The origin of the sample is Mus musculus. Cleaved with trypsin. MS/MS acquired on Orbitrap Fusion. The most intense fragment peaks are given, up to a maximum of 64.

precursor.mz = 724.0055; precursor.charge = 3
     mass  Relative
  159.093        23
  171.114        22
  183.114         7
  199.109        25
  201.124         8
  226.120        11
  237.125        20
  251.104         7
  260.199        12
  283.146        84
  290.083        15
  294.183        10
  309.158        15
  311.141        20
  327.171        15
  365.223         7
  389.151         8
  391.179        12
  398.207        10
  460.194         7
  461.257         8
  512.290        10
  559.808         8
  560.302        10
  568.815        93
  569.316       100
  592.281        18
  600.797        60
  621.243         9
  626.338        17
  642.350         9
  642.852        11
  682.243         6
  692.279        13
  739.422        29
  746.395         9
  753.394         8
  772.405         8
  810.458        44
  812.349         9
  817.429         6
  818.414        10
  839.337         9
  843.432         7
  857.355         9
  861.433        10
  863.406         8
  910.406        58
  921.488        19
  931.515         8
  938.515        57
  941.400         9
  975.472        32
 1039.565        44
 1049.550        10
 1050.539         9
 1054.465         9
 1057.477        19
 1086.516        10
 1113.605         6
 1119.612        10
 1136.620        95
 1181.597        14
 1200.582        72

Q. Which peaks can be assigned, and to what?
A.
m/z 260.199: y2+
m/z 746.395: y6+
m/z 861.433: y7+
m/z 975.472: y8+
m/z 1200.582: y10+
m/z 600.797: y10++
m/z 290.083: b2+
m/z 389.151: b3+
m/z 460.194: b4+
m/z 857.355: b7+
m/z 1086.516: y9-NH3+
m/z 592.281: y10-NH3++
m/z 839.337: b7-H2O+

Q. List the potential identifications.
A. {"C(+58.01)QVAFSYLPQNDDELELK": 0.99}

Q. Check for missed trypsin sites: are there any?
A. None present.

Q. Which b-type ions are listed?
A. b2, b3, b4 and b7.